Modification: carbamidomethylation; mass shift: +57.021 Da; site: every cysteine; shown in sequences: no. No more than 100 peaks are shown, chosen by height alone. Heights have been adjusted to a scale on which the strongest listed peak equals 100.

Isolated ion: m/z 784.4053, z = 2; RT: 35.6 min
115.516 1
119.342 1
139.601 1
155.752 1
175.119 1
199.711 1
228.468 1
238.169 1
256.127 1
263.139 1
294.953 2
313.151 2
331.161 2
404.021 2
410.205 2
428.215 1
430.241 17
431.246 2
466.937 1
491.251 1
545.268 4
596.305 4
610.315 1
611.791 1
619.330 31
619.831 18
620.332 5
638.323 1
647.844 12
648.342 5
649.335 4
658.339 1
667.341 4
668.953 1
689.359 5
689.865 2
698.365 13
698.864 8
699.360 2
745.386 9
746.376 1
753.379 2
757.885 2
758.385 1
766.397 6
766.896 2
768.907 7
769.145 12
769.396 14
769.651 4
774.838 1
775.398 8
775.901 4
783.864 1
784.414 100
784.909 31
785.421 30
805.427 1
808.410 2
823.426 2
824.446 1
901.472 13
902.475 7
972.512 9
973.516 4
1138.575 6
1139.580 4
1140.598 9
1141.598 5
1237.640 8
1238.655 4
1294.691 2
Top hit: ATTGPPAAGVSLDPSAR
Estimated confidence: 0.99
Elemental formula: C66H110N20O24 | Monoisotopic mass: 1566.8002 Da | Precursor error: -2.6 ppm | Stretches of unproven order: A1-T2, P6-A7, G9-V10, S11-L12, P14-A16
Labelled peaks:
y1: 175.119
b3-H2O: 256.127
b4-H2O: 313.151
b4: 331.161
b5-H2O: 410.205
b5: 428.215
y4: 430.241
y4 iso1: 431.246
y5: 545.268
b7: 596.305
y13^2: 619.330
y13^2 iso1: 619.831
y13^2 iso2: 620.332
y14^2: 647.844
y14^2 iso1: 648.342
b8-H2O: 649.335
b8: 667.341
y15-H2O^2: 689.359
y15-H2O^2 iso1: 689.865
y15^2: 698.365
y15^2 iso1: 698.864
y15^2 iso2: 699.360
y7: 745.386
precursor-H2O^2: 775.398
precursor-H2O^2 iso1: 775.901
b10-H2O: 805.427
b10: 823.426
y9: 901.472
y9 iso1: 902.475
y10: 972.512
y10 iso1: 973.516
b13: 1138.575
b13 iso1: 1139.580
y12: 1140.598
y12 iso1: 1141.598
y13: 1237.640

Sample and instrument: The sample originates from Homo sapiens. Ion dissociation was performed by HCD.